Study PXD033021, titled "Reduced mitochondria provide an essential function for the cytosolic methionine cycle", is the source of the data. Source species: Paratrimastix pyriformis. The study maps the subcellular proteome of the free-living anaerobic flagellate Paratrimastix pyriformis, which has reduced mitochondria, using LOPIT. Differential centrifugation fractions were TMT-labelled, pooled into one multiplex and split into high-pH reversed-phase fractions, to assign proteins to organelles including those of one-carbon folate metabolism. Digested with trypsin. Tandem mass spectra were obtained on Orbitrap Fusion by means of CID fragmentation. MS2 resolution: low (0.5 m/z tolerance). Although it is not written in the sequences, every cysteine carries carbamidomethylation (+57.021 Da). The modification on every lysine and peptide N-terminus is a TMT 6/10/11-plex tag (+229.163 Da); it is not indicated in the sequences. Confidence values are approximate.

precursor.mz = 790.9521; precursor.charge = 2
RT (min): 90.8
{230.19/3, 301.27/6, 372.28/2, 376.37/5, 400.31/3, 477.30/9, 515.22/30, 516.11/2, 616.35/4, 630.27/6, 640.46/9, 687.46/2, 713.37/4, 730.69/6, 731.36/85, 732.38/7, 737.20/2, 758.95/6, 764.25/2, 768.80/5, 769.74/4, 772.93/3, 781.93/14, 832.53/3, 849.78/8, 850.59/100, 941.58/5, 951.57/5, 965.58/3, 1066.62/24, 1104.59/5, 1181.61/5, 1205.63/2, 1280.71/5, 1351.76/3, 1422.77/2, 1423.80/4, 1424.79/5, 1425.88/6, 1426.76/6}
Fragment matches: 376.37: y1 +K, 477.30: y2 +T, 640.46: y3 +Y, 850.59: y5 +PL, 965.58: y6 +D, 1066.62: y7 +T, 1181.61: y8 +D, 1280.71: y9 +V, 301.27: b1 +A, 400.31: b2 +V, 515.22: b3 +D, 616.35: b4 +T, 731.36: b5 +D, 941.58: b7 +PL, 1104.59: b8 +Y, 1205.63: b9 +T, 832.53: y5-H2O, 713.37: b5-H2O, 372.28: a2, 781.93: prec-H2O²⁺, 516.11: b3 iso1, 732.38: b5 iso1
Ranking:
#1 AVDTDPLYTK (99%)
PTMs: only the fixed ones
Chemical formula: C66[13C]8H119N13[15N]2O22
Precursor mass error: +2.1 ppm
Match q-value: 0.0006
From protein: CBL-interacting protein kinase 23 (PAPYR_619, A0ABQ8UU28)
Location: 386-395
Species: Paratrimastix pyriformis
Observed mass: 1579.890 Da
Order not shown by the fragments: P6-L7